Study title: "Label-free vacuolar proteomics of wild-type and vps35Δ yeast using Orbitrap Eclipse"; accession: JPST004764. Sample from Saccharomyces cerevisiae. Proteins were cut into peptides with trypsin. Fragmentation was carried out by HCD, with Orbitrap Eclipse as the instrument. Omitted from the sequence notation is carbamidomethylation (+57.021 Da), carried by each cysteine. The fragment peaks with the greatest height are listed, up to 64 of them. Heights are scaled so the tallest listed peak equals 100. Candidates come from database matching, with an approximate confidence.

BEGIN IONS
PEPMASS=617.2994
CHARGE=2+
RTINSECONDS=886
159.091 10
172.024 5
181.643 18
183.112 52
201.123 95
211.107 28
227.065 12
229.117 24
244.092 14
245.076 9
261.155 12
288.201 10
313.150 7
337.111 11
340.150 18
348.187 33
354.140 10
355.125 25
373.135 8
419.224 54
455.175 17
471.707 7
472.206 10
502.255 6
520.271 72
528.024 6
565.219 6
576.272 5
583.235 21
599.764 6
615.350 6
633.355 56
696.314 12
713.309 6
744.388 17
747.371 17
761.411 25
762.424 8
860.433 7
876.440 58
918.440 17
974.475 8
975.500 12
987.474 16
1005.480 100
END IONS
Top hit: EVEDQLTASNK (0.99)
PTMs: none | Calculated mass: 1232.5885 Da | Intensity explained: 76% | Observed mass: 1232.584 Da | Specificity: one end was not made by the enzyme
Identified fragments: y2 (261.16), y3 (348.19), y4 (419.22), y5 (520.27), y6 (633.36), y7 (761.41), y8 (876.44), y9 (1005.48), b2 (229.12), y6-H2O (615.35), y7-NH3 (744.39), y9-H2O (987.47), b2-H2O (211.11), b3-H2O (340.15), b4-H2O (455.18), b5-H2O (583.24), b6-H2O (696.31), a2 (201.12), int. ED-H2O (227.07), int. DQ (244.09), int. ED (245.08), int. EDQ-H2O (355.13), int. EDQ (373.14), int. VEDQ (472.21)